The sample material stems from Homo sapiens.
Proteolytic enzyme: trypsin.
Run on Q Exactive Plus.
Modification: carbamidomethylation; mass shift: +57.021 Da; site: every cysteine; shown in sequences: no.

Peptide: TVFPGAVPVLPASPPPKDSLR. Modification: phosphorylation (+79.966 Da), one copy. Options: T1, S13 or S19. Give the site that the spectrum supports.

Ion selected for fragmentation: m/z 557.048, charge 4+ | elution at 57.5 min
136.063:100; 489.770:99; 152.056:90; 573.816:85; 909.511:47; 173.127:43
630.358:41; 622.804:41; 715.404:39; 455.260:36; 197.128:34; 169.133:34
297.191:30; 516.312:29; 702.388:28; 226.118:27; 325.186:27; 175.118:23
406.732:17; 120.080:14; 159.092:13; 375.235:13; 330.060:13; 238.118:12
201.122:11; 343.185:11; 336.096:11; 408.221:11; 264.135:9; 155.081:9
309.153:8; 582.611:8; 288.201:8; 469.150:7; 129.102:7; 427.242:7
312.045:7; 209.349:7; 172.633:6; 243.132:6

S13 bears the modification, and the peptide is TVFPGAVPVLPAS(+79.97)PPPKDSLR. S13, not S19, is consistent with y8^2 at 455.260, y6 at 715.404 and y8 at 909.511. Checked against b2 at 201.122 and y11^2 at 622.804: S13 fits, no fit for T1.

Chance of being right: 99%
Assignments: [(489.770, "y9-H3PO4^2"), (573.816, "y11-H3PO4^2"), (909.511, "y8"), (173.127, "a2"), (630.358, "y12-H3PO4^2"), (622.804, "y11^2"), (715.404, "y6"), (455.260, "y8^2"), (197.128, "internal VP"), (169.133, "internal VP-CO"), (226.118, "internal PGA"), (325.186, "internal PGAV"), (175.118, "y1"), (406.732, "y7^2"), (120.080, "immonium F"), (375.235, "y3"), (201.122, "b2"), (336.096, "internal PAS(+79.97)"), (155.081, "internal PG"), (288.201, "y2")]